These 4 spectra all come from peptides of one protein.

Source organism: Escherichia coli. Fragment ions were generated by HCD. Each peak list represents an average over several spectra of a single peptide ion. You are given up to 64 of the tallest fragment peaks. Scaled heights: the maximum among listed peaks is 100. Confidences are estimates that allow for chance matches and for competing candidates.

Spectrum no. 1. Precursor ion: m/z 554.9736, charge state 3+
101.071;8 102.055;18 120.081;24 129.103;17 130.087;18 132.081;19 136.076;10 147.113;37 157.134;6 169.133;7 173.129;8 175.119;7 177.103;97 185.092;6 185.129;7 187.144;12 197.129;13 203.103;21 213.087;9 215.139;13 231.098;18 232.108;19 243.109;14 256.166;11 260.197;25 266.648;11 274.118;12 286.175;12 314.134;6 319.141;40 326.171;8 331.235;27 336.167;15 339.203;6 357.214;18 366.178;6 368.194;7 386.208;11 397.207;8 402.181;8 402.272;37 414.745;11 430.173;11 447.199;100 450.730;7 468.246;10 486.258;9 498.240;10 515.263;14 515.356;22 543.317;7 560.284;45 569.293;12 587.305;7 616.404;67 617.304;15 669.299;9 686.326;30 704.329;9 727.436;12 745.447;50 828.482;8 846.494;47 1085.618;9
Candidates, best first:
#1 (+57.02)-FNQIGSLTETLAAIK [99%]
Peak labels: immonium Q (101.071) | immonium E (102.055) | immonium F (120.081) | y1-H2O (129.103) | y1-NH3 (130.087) | y1 (147.113) | internal-LA-CO (157.134) | a1 (177.103) | internal-LA (185.129) | internal-LT-CO (187.144) | internal-LT-H2O (197.129) | internal-TE-CO (203.103) | internal-TE-H2O (213.087) | internal-LT (215.139) | internal-TE (231.098) | internal-NQ (243.109) | internal-LAA (256.166) | y2 (260.197) | internal-TLA (286.175) | b2 (319.141) | y3 (331.235) | internal-TLAA (357.214) | internal-QIGS (386.208) | y4 (402.272) | y8-H2O++ (414.745) | b3-NH3 (430.173) | b3 (447.199) | y5 (515.356) | y11-H2O++ (543.317) | b4 (560.284) | y6 (616.404) | b5 (617.304) | b6-H2O (686.326) | y7-H2O (727.436) | y7 (745.447) | y8-H2O (828.482) | y8 (846.494) | y11-H2O (1085.618)

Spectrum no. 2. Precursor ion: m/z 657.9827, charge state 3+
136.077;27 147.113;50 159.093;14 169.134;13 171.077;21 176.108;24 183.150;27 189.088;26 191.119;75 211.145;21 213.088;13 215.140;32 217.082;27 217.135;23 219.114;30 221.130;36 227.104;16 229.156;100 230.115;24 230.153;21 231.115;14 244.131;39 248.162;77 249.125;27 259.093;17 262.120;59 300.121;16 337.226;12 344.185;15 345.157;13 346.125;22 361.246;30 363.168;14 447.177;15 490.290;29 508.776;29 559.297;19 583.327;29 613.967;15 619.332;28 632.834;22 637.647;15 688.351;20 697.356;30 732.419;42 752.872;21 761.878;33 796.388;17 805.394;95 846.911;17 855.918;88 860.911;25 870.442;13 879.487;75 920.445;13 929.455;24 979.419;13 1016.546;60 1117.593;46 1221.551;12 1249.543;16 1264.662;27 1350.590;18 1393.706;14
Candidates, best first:
#1 (+43.01)-AFTSEEFTHFLEELTK [99%]
Peak labels: y1 (147.113) | internal-TS-H2O (171.077) | internal-TS (189.088) | internal-LT (215.140) | internal-SE (217.082) | internal-FT-CO (221.130) | y2-H2O (230.153) | internal-FT-H2O (231.115) | y2 (248.162) | internal-FT (249.125) | internal-EE (259.093) | b2 (262.120) | internal-ELT (344.185) | b3-H2O (345.157) | internal-SEE (346.125) | y3 (361.246) | b3 (363.168) | internal-TSEE (447.177) | y4 (490.290) | y8++ (508.776) | y9++ (559.297) | y5 (619.332) | y10++ (632.834) | y11-H2O++ (688.351) | y11++ (697.356) | y6 (732.419) | y12-H2O++ (752.872) | y12++ (761.878) | y13-H2O++ (796.388) | y13++ (805.394) | y14-H2O++ (846.911) | y14++ (855.918) | y7 (879.487) | y15-H2O++ (920.445) | y15++ (929.455) | y8 (1016.546) | y9 (1117.593) | y10 (1264.662) | y11 (1393.706)

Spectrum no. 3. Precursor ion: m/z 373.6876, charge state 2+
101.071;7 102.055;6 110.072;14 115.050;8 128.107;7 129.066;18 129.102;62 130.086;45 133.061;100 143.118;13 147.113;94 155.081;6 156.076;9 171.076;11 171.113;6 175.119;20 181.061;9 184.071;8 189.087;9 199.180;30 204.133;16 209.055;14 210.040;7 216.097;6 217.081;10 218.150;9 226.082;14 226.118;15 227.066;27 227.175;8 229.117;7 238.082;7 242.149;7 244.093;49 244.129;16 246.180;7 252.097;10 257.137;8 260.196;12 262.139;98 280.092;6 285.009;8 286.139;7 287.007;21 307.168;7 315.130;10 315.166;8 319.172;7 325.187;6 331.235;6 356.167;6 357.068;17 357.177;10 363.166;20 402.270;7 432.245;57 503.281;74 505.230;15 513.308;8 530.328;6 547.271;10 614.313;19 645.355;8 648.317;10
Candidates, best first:
#1 DQAGIDK [95%]
Peak labels: immonium Q (101.071) | internal-AG (129.066) | y1-H2O (129.102) | y1-NH3 (130.086) | internal-GI-CO (143.118) | y1 (147.113) | internal-GI (171.113) | a2 (216.097) | b2-H2O (226.082) | b2-NH3 (227.066) | internal-ID (229.117) | internal-AGI (242.149) | b2 (244.093) | y2-H2O (244.129) | y2 (262.139) | internal-GID (286.139) | y6-H2O++ (307.168) | b3 (315.130) | internal-AGID (357.177) | y4 (432.245) | y5 (503.281) | y6-NH3 (614.313)

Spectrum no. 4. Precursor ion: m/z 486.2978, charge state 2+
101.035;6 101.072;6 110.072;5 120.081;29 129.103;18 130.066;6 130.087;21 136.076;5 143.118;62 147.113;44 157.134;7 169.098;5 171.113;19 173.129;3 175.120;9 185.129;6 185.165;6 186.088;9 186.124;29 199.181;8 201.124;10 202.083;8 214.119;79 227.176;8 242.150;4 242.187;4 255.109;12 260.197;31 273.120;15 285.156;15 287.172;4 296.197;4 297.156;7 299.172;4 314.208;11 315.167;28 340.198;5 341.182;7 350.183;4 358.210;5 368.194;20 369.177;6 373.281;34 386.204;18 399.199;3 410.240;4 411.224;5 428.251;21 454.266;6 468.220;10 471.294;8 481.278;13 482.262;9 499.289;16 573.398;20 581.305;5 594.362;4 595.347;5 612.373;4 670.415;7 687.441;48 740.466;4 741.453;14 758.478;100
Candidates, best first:
#1 (+43.01)-GIANSILIK [99%]
Peak labels: b1 (101.035) | y1-H2O (129.103) | y1-NH3 (130.087) | y1 (147.113) | internal-IA-CO (157.134) | internal-SI-CO (173.129) | internal-IA (185.129) | internal-AN (186.088) | a2 (186.124) | internal-IL-CO (199.181) | internal-SI (201.124) | internal-NS (202.083) | b2 (214.119) | internal-IL (227.176) | y2-H2O (242.187) | internal-ANS-H2O (255.109) | y2 (260.197) | internal-ANS (273.120) | b3 (285.156) | internal-SIL-H2O (296.197) | internal-NSI-H2O (297.156) | internal-IAN (299.172) | internal-SIL (314.208) | internal-NSI (315.167) | y3 (373.281) | internal-IANS (386.204) | b4 (399.199) | internal-NSIL (428.251) | b5-H2O (468.220) | y5 (573.398) | b6-H2O (581.305) | y6-NH3 (670.415) | y6 (687.441) | y7-H2O (740.466) | y7-NH3 (741.453) | y7 (758.478)

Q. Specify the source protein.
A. Enolase (eno, P0A6P9).

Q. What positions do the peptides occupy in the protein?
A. DQAGIDK (86-92), AFTSEEFTHFLEELTK (267-282), GIANSILIK (334-342), FNQIGSLTETLAAIK (343-357).

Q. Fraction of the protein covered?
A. Of the 432 residues in the protein, the peptides cover 47, or 11%.